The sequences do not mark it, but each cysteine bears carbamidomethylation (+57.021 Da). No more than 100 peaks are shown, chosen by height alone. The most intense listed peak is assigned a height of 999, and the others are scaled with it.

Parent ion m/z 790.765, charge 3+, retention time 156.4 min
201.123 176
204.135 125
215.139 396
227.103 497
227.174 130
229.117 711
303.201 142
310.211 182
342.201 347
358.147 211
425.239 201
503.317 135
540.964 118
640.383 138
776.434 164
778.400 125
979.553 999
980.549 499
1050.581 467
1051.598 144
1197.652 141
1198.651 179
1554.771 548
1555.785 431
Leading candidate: IDILTLFPEMFAPLEHSIVGK
Confidence: very strong
Alternative assignments: n/a
Calculated monoisotopic mass: 2369.2705 Da; Share of listed intensity explained: 84%; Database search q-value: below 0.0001; Order not fixed by the main ion series: I1-D2, L4-F7, P8-M10, P13-E15, S17-I18, G20-K21
Labelled peaks:
  201.123 a_2
  204.135 y_2
  215.139 internal LT
  227.103 internal PE
  227.174 internal IL
  229.117 b_2
  303.201 y_3
  342.201 b_3
  503.317 y_5
  640.383 y_6
  979.553 y_9
  980.549 y_9 isotope
  1050.581 y_10
  1197.652 y_11
  1198.651 y_11 isotope
  1554.771 y_14
  1555.785 y_14 isotope

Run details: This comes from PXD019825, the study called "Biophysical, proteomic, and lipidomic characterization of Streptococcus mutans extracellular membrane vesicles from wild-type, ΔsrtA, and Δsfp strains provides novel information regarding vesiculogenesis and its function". The sample is from Streptococcus mutans serotype C. Streptococcus mutans wild type and deletion mutants of sortase A and the 4'-phosphopantetheinyl transferase Sfp were compared. These runs are the proteomes of cytoplasmic membrane preparations from each strain. The design tests how the gene deletions change the membrane proteome. Digest: trypsin. Acquired on Q Exactive HF.